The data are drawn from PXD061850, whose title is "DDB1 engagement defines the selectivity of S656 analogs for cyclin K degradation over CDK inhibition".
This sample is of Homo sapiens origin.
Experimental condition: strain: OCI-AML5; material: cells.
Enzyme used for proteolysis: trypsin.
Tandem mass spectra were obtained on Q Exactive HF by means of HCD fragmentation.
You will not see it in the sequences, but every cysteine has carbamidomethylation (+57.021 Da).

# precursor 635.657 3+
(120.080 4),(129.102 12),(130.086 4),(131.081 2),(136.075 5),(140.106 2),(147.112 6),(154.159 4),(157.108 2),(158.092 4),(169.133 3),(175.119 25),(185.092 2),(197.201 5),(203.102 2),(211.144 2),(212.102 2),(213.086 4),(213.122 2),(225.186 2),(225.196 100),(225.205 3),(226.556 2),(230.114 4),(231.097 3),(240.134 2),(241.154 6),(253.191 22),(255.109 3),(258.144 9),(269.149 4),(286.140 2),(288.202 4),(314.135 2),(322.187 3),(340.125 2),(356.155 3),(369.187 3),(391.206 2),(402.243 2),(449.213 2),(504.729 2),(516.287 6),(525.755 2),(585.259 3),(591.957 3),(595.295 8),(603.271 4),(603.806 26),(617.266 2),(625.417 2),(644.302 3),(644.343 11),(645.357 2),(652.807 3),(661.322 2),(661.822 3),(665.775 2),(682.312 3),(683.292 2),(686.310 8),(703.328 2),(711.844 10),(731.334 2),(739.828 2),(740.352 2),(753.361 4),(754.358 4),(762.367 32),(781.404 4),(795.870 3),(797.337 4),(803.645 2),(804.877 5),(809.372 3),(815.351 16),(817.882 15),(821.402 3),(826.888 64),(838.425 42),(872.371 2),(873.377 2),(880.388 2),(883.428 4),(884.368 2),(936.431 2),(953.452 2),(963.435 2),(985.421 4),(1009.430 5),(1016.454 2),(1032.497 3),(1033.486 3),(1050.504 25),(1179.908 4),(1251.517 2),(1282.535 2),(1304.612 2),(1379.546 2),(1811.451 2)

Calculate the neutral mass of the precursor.
It is 1903.949 Da, since (m/z − 1.00728) × 3 gives that value.

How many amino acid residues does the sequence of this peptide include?
16 amino acid residues.

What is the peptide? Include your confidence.
(+26)-LLETTDRPDGHQNNLR, probability 85%; else none of these, probability 15%

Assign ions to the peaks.
175.119 y1 | 288.202 y2 | 402.243 y3 | 516.287 y4 | 644.343 y5 | 781.404 y6 | 391.206 y6++ | 838.425 y7 | 953.452 y8 | 1050.504 y9 | 525.755 y9++ | 603.806 y10++ | 661.322 y11++ | 711.844 y12++ | 762.367 y13++ | 826.888 y14++ | 883.428 y15++ | 140.106 b1 | 253.191 b2 | 157.108 y1-H2O | 158.092 y1-NH3 | 821.402 y7-NH3 | 936.431 y8-NH3 | 1032.497 y9-H2O | 1033.486 y9-NH3 | 595.295 y10-NH3++ | 1304.612 y11-NH3 | 652.807 y11-NH3++ | 703.328 y12-NH3++ | 753.361 y13-H2O++ | 817.882 y14-H2O++ | 225.196 a2 | 185.092 int PD-CO | 203.102 int TT | 213.086 int PD | 231.097 int ET | 369.187 int DRP | 661.822 y11++ isotope

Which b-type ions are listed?
b1 and b2.